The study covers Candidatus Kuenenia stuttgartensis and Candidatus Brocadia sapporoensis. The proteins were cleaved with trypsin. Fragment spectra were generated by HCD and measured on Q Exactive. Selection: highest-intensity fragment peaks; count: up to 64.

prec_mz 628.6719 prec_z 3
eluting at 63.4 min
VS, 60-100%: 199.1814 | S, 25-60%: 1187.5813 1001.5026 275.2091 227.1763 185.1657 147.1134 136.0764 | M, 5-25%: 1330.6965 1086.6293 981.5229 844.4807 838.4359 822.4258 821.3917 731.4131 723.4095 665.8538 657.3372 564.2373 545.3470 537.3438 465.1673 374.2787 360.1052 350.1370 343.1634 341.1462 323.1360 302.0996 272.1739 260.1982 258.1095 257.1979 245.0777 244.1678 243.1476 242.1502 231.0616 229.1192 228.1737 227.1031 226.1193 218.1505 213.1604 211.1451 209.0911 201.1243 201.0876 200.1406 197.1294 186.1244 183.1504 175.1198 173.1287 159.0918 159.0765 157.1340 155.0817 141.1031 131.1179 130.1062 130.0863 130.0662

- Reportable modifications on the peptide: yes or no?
  None.

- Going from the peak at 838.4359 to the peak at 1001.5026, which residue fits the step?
  Spacing 163.0667 -> tyrosine (Y), residue mass 163.0633.

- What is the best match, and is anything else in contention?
  ILIDNKWYDADYVKK, 0.99

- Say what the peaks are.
  130.09  y1-17
136.08  immonium Y
147.11  y1
159.09  immonium W
199.18  a2
201.12  internal-ID-28
227.18  b2
228.17  internal-VK
229.12  internal-ID
243.15  internal-NK
257.20  y2-18
275.21  y2
302.10  internal-DAD
343.16  internal-IDN
350.14  internal-YDA
374.28  y3
465.17  internal-YDAD
537.34  y4
723.41  y6
838.44  y7
1001.50  y8
1187.58  y9

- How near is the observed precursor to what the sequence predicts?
  That is an error of +5.8 ppm, since the calculated m/z is 628.6682.

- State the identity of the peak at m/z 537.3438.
  The ion observed at m/z 537.3438 is y4. It represents the last 4 residues (YVKK), charge 1+.

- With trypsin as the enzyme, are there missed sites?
  2 skipped, after K6 and K14.